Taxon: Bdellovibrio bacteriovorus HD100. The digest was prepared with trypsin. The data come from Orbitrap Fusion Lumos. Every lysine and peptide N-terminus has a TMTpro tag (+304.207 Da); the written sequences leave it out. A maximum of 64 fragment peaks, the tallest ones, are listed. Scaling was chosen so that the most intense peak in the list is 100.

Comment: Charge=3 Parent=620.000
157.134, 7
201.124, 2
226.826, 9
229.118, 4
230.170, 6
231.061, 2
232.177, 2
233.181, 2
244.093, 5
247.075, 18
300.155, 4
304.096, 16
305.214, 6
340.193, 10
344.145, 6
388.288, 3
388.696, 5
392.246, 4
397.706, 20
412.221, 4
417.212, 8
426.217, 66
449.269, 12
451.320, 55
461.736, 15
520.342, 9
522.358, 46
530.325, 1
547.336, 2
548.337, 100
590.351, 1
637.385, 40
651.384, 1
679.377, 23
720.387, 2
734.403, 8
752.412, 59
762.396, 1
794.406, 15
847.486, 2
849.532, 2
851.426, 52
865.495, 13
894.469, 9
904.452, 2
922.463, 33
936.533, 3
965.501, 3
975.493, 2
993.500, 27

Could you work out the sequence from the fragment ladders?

The neutral mass calculated from the precursor m/z 620.000 and charge 3+ is 1856.978 Da.

y ions in order from the C-terminus, measured from water plus a proton (19.018):
y1 451.320: +432.302 = K(+304.21)
y2 522.358: +71.038 = A
y3 637.385: +115.027 = D
y4 752.412: +115.027 = D
y5 865.495: +113.083 = L/I
y6 936.533: +71.038 = A
What is left from the last y ion to MH+: 921.45 = residues left unassigned

b series, N-terminal end first, starting from the mass of a proton (1.007):
b1 392.246: +391.239 = S with the terminal +304.21
b2 449.269: +57.023 = G
b3 548.337: +99.068 = V
b4 679.377: +131.040 = M
b5 794.406: +115.029 = D
b6 851.426: +57.020 = G
b7 922.463: +71.037 = A
b8 993.500: +71.037 = A

Match: SGVMDGAALDDAK, calculated mass 1856.980 Da. These steps cannot tell L from I.

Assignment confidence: near certain
Peak identities:
201.12  int(LD-CO)
229.12  int(LD)
231.06  int(DD)
244.09  int(DGA)
247.08  int(MD)
300.16  int(ALD)
304.10  int(MDG)
305.21  whole tag
344.15  int(LDD)
392.25  b1
449.27  b2
451.32  y1
520.34  a3
522.36  y2
530.33  b3-H2O
548.34  b3
637.39  y3
651.38  a4
679.38  b4
734.40  y4-H2O
752.41  y4
794.41  b5
847.49  y5-H2O
851.43  b6
865.50  y5
894.47  a7
904.45  b7-H2O
922.46  b7
936.53  y6
965.50  a8
975.49  b8-H2O
993.50  b8